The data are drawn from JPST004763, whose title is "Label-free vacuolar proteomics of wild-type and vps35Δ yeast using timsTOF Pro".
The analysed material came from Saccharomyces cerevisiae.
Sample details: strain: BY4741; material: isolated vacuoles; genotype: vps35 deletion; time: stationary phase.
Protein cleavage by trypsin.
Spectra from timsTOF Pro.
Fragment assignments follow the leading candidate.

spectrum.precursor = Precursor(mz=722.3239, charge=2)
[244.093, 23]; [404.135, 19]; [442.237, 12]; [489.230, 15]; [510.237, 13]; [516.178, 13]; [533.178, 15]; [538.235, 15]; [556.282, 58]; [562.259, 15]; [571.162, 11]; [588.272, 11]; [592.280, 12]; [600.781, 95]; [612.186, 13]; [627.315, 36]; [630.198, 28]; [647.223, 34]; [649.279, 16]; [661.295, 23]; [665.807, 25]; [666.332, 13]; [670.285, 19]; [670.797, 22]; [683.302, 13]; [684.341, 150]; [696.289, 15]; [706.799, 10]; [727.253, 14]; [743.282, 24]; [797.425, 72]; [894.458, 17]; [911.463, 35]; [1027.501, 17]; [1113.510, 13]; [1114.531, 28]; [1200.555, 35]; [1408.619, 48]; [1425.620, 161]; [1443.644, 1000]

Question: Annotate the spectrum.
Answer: b2 244.093, y4 442.237, b5 533.178, y5 556.282, y12-NH3^2+ 592.280, y12^2+ 600.781, y6 627.315, b6-NH3 630.198, b6 647.223, b13^2+ 649.279, y7-H2O 666.332, y7 684.341, b7-NH3 743.282, y8 797.425, y9 911.463, y11 1113.510, y12 1200.555, prec 1443.644

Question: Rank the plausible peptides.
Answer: NESSDNIGANTGHK (99%)

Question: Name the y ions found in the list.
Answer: y4, y5, y6, y7, y8, y9, y11 and y12.

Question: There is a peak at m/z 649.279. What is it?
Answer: m/z 649.279 is labelled b13^2+, which refers to the first 13 residues (NESSDNIGANTGH), charge 2+.

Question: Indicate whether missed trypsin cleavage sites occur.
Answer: No missed sites.

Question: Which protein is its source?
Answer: General amino acid permease AGP1 (AGP1, P25376), residues 99 to 112.